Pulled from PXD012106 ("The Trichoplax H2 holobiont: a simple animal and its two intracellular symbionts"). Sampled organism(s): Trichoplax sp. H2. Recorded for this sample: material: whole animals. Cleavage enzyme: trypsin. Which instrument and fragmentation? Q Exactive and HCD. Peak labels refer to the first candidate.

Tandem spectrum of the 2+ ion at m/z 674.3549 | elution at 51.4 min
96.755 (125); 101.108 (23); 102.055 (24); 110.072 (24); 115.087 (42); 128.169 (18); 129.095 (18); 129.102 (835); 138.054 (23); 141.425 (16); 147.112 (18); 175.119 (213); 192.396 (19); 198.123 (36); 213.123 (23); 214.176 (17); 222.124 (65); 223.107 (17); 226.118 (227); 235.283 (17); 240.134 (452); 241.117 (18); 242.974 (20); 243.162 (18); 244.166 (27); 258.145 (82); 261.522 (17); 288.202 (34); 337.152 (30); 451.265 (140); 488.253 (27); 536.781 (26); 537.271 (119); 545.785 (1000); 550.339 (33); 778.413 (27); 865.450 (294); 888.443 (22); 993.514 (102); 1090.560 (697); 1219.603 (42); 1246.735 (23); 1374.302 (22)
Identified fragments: 175.119 is y(1) +R, 288.202 is y(2) +I, 451.265 is y(3) +Y, 550.339 is y(4) +V, 778.413 is y(6) +NN, 865.450 is y(7) +S, 993.514 is y(8) +Q, 1090.560 is y(9) +P, 545.785 is y(9) 2+, 1219.603 is y(10) +E, 258.145 is b(2) +KE, 488.253 is y(8)-H2O 2+, 536.781 is y(9)-H2O 2+, 537.271 is y(9)-NH3 2+, 240.134 is b(2)-H2O, 241.117 is b(2)-NH3, 101.108 is a(1), 198.123 is int. PQ-CO, 226.118 is int. PQ, 102.055 is imm E
Assignment: KEPQSNNVYIR
Conf.: 99%
Lower-ranked matches: none close
Modified residues: none
Molecular formula: C58H94N18O19
Mass error: +0.7 ppm
Intensity explained: 71%
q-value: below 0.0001
Source protein: Large ribosomal subunit protein uL15/eL18 domain-containing protein (TRIADDRAFT_52962, B3RMX6)
Protein positions: 16-26
Measured neutral mass: 1346.695 Da
Residues the ladder does not order: none